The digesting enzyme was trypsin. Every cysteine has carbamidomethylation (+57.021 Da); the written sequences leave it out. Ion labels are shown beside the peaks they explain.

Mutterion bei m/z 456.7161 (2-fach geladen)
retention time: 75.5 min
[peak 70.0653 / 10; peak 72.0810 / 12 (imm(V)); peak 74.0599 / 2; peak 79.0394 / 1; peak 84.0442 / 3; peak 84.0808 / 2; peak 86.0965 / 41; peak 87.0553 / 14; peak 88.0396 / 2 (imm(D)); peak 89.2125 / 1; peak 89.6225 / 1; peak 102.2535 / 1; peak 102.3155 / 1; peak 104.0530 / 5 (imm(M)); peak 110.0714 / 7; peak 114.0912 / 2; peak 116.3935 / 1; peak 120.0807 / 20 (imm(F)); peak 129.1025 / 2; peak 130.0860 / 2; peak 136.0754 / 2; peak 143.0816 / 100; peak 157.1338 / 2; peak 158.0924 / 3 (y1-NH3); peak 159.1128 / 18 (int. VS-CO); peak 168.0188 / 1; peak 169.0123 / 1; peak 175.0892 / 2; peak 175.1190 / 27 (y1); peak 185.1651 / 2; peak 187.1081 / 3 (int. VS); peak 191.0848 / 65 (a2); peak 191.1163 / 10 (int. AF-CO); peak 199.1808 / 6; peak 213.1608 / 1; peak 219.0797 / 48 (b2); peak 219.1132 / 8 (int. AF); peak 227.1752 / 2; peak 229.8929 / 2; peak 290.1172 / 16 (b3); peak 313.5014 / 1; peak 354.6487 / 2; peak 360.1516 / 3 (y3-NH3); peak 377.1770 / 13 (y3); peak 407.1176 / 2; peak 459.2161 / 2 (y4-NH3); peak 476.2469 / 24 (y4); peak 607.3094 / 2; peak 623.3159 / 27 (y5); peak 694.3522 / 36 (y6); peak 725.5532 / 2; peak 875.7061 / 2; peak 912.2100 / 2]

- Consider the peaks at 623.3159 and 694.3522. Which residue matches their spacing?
  Here the gap is 71.0363, a match for alanine (A) with its residue mass of 71.0371.

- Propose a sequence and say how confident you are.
  SMAFVSDR, 0.99

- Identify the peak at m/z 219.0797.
  m/z 219.0797 represents b2, namely the first 2 residues (SM), charge 1+.

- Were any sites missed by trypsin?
  No site was missed.